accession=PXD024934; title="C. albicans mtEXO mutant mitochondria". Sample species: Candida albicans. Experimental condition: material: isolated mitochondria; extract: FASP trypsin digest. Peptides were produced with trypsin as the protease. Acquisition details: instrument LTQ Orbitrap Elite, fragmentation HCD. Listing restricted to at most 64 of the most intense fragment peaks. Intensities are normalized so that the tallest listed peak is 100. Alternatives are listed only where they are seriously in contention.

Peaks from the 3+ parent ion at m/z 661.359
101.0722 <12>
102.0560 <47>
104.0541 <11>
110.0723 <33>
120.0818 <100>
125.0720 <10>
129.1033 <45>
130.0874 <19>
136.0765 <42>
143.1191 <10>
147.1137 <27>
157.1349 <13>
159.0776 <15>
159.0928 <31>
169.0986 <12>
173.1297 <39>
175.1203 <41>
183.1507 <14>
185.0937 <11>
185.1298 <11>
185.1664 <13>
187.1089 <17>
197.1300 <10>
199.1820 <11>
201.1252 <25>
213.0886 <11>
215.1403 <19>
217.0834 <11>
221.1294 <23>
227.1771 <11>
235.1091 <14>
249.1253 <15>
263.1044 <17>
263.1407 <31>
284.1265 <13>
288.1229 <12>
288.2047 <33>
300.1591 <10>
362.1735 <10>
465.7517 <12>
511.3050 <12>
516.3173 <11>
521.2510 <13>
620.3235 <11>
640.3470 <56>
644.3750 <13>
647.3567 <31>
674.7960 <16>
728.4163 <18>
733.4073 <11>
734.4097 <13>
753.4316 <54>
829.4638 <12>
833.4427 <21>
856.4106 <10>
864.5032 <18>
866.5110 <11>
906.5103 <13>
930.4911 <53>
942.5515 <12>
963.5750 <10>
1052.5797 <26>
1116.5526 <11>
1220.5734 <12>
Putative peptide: RPSAVELLADPWMVEIR
Reliability: 0.99
Other contenders: none
Mods: none | Molecular formula: C89H144N24O25S | Monoisotopic mass: 1981.0455 Da | Explained intensity: 36% | Backbone bonds with an ion: 10 of 16 | Species: Candida albicans | Neutral mass: 1981.055 Da | Order not fixed by the main ion series: R1-V5, A9-D10, V14-E15
Marked peaks: {"y1": 175.1203, "y2": 288.2047, "y4": 516.3173, "y5": 647.3567, "y6": 833.4427, "y7": 930.4911, "y7^2": 465.7517, "y9": 1116.5526, "b5": 511.3050, "b6": 640.3470, "b7": 753.4316, "b8": 866.5110, "b10": 1052.5797, "internal ADP": 284.1265, "internal AVE": 300.1591, "imm. E": 102.0560, "imm. M": 104.0541, "imm. W": 159.0928}